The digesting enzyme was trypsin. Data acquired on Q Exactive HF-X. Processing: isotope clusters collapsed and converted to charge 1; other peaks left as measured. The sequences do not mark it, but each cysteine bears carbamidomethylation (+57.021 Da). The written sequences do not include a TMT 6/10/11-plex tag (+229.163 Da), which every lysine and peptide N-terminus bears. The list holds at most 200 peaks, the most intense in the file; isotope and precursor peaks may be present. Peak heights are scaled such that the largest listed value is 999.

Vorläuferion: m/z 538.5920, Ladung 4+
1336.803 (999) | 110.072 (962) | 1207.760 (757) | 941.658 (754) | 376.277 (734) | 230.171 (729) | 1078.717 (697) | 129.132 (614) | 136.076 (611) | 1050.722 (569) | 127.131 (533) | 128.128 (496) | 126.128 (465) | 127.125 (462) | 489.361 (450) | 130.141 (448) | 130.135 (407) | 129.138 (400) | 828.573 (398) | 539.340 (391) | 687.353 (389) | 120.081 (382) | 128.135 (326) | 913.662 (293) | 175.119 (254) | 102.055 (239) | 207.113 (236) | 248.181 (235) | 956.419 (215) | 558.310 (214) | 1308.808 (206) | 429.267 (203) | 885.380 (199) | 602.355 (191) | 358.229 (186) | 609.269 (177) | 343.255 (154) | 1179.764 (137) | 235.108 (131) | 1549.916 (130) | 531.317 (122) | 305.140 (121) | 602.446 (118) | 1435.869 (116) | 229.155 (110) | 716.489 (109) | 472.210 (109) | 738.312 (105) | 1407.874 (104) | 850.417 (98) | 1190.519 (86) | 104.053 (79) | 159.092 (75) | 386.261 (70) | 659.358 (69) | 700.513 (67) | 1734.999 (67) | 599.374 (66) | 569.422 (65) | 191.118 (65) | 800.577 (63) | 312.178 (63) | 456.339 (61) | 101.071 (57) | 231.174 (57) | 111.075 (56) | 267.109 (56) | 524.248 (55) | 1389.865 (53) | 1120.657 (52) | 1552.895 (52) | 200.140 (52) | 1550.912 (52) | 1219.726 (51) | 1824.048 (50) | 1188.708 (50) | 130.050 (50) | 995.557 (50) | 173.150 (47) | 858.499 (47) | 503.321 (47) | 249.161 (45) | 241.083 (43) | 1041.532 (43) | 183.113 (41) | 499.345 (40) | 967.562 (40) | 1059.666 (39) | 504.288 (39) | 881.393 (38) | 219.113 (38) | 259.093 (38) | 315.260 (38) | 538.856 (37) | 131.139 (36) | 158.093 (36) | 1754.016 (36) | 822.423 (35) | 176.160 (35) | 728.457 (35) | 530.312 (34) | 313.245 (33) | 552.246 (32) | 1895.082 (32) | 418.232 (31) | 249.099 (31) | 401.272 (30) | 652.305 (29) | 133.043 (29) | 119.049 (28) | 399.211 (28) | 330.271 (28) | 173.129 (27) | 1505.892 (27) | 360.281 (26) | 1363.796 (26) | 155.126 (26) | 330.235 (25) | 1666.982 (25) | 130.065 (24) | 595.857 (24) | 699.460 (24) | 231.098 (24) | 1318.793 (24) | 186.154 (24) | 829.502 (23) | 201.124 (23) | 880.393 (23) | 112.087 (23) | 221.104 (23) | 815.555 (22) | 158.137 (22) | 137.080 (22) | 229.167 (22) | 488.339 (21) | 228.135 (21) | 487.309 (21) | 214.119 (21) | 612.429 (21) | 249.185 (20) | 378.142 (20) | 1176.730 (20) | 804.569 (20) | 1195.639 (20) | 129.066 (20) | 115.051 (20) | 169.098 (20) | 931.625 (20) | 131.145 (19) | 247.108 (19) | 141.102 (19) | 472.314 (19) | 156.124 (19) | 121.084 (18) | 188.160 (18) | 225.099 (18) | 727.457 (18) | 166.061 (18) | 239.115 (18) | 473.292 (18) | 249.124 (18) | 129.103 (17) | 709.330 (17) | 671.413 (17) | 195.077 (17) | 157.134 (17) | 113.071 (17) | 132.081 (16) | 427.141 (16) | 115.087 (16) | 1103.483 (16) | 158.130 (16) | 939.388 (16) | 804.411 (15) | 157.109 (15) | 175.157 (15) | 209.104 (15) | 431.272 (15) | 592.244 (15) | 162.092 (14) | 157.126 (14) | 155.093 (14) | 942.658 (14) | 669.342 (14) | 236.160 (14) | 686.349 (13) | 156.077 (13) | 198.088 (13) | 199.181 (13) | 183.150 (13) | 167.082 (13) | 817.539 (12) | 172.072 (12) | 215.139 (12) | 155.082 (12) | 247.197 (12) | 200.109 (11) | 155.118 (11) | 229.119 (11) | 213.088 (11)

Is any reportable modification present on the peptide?
No reportable modification.

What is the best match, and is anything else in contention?
LKQLHEEVNLLK
Match confidence: 99%

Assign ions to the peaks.
376.28 is y1; 489.36 is y2; 602.45 is y3; 716.49 is y4; 815.56 is y5; 343.26 is b1; 700.51 is b2; 828.57 is b3; 941.66 is b4; 1078.72 is b5; 1207.76 is b6; 1336.80 is b7; 1435.87 is b8; 1549.92 is b9; 699.46 is y4-NH3; 1318.79 is b7-H2O; 315.26 is a1; 800.58 is a3; 913.66 is a4; 1050.72 is a5; 1179.76 is a6; 1308.81 is a7; 1407.87 is a8; 200.14 is int(NL-CO); 201.12 is int(EV-CO); 214.12 is int(VN); 228.14 is int(NL); 229.12 is int(EV); 231.10 is int(EE-CO); 239.12 is int(HE-CO); 241.08 is int(EE-H2O); 249.10 is int(HE-H2O); 259.09 is int(EE); 267.11 is int(HE); 101.07 is imm(Q); 102.06 is imm(E); 110.07 is imm(H); 230.17 is intact tag; 126.13 is tag reporter; 127.13 is tag reporter; 127.13 is tag reporter; 128.13 is tag reporter; 128.14 is tag reporter; 129.13 is tag reporter; 129.14 is tag reporter; 130.14 is tag reporter; 130.14 is tag reporter; 131.14 is tag reporter; 131.15 is tag reporter; 111.08 is imm(H)+i; 231.17 is intact tag+i; 942.66 is b4+i; 1550.91 is b9+i

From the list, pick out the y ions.
y1, y2, y3, y4 and y5.

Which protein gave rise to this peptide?
Coiled-coil domain-containing protein 149 (CCDC149, Q6ZUS6), residues 172 to 183.

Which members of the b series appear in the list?
b1, b2, b3, b4, b5, b6, b7, b8 and b9.